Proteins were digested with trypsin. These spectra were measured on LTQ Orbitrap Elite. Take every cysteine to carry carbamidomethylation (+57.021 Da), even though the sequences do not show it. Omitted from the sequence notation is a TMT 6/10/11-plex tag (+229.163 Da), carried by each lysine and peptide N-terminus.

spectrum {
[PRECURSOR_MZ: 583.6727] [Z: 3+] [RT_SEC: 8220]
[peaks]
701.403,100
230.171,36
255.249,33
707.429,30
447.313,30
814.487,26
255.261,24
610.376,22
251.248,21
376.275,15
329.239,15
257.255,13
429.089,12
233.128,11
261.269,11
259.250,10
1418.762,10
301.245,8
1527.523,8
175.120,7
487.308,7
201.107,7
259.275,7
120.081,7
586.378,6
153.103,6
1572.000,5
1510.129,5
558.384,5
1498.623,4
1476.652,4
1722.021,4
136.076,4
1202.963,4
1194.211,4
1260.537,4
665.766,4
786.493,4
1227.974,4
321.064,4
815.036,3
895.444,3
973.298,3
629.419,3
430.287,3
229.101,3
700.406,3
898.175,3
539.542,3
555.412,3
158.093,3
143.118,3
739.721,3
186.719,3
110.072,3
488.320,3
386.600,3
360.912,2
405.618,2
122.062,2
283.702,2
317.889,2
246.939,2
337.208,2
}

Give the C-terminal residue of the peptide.
Lysine, symbol K.

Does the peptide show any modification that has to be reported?
No reportable modification.

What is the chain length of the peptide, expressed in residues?
Its length is 12 residues.

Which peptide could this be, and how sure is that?
VTGVDIPMPYAK
Reliability: 0.99
Other possibilities: n/a

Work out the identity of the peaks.
136.076 imm. Y
201.107 internal-PM-CO
229.101 internal-PM
230.171 cleaved tag
301.245 a1
329.239 b1
376.275 y1
430.287 b2
447.313 y2
487.308 b3
558.384 a4
586.378 b4
610.376 y3
701.403 b5
707.429 y4
786.493 a6
814.487 b6

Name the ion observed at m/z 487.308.
Ion b3 is the peak at m/z 487.308: the first 3 residues (VTG), charge 1+.